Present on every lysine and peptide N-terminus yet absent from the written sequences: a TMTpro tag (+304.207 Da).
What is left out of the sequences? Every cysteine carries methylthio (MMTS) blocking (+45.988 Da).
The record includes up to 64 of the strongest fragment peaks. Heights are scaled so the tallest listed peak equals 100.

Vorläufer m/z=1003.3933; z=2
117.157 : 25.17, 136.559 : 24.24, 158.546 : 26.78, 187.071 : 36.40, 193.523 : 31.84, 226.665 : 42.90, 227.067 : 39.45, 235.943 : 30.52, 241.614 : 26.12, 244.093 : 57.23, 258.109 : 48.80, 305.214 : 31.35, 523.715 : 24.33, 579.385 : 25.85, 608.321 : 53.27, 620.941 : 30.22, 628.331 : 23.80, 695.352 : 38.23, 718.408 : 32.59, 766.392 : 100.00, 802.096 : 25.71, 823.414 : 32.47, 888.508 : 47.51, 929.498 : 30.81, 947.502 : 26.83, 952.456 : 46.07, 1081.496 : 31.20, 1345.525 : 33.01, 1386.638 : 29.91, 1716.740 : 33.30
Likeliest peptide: TSDSAGEECDAAEGAEN
Probability: 90%
Other possibilities: none found
Theoretical neutral mass: 2004.7849 Da
Mass error: -6.4 ppm
Cleavages seen: 7 of 16
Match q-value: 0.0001
Protein's organism: Homo sapiens
Measured neutral mass: 2004.772 Da
Order not shown by the fragments: T1-D3, C9-D10, A11-N17
Explained peaks: 608.32 [b3]; 695.35 [b4]; 766.39 [b5]; 823.41 [b6]; 952.46 [b7]; 1081.50 [b8]; 1345.53 [b10]; 244.09 [y2-H2O]; 258.11 [int. AGE]; 305.21 [cleaved tag]

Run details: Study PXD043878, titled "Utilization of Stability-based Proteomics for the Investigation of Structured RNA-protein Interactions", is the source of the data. The sample was obtained from Homo sapiens. The sample: strain: LNCaP; material: nuclear lysate. Digest: trypsin. These are HCD spectra acquired on Orbitrap Exploris 480.